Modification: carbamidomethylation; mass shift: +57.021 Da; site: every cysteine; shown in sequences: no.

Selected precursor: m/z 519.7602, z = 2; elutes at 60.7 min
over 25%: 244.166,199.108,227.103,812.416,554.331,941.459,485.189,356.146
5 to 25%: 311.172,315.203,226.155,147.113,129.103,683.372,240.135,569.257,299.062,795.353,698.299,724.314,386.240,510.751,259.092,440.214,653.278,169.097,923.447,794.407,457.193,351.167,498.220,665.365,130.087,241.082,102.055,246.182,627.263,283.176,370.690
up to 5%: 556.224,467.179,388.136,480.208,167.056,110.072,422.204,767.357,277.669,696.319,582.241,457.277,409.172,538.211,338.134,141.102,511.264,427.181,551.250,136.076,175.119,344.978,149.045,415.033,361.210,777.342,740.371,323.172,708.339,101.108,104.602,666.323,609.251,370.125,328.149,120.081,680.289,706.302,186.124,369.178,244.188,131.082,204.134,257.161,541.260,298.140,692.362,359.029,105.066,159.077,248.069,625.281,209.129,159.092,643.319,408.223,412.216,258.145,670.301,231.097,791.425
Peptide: PEEEPAAAPK
Confidence: near certain, 99%
Chemical formula: C45H71N11O17
Error: +2.8 ppm
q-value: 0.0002
Cleavage: one end was not made by the enzyme
Order not fixed by the main ion series: none
Fragment matches:
y2 244.166
a2 199.108
b2 227.103
y8 812.416
y6 554.331
y9 941.459
b4 485.189
b3 356.146
int(PAAA) 311.172
y3 315.203
y2-H2O 226.155
y1 147.113
y1-H2O 129.103
y7 683.372
int(PAA) 240.135
b8 795.353
b7 724.314
y4 386.240
precursor-H2O^2+ 510.751
int(EE) 259.092
b6 653.278
int(PA) 169.097
y9-H2O 923.447
y8-H2O 794.407
a4 457.193
y7-H2O 665.365
y1-NH3 130.087
int(EE-H2O) 241.082
immonium E 102.055
b4-H2O 467.179
int(EEE) 388.136
a8 767.357
y6^2+ 277.669
a7 696.319
b5 582.241
y5 457.277
b3-H2O 338.134
int(PA-CO) 141.102
int(EEPA) 427.181
b8-H2O 777.342
immonium K 101.108
int(EEE-H2O) 370.125
a3 328.149
b7-H2O 706.302
int(EPAA) 369.178
int(EPA) 298.140
a6 625.281
int(PAAAP) 408.223
int(EE-CO) 231.097

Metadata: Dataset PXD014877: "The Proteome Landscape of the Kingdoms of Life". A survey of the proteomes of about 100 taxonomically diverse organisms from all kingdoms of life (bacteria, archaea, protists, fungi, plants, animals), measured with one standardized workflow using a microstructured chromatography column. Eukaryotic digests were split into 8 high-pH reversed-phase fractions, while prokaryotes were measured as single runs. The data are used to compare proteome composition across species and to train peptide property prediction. Automated in-StageTip (PreOmics iST) lysis, reduction and alkylation at 95 °C, trypsin/LysC digestion; eukaryotic peptides fractionated into 8 high-pH reversed-phase fractions; nanoLC on uPAC micropillar columns, label-free DDA on Q Exactive HF-X. The sample: organism: Gallus gallus; fraction: high-pH fraction 7. The proteins underwent trypsin digestion. MS/MS fragmentation: HCD.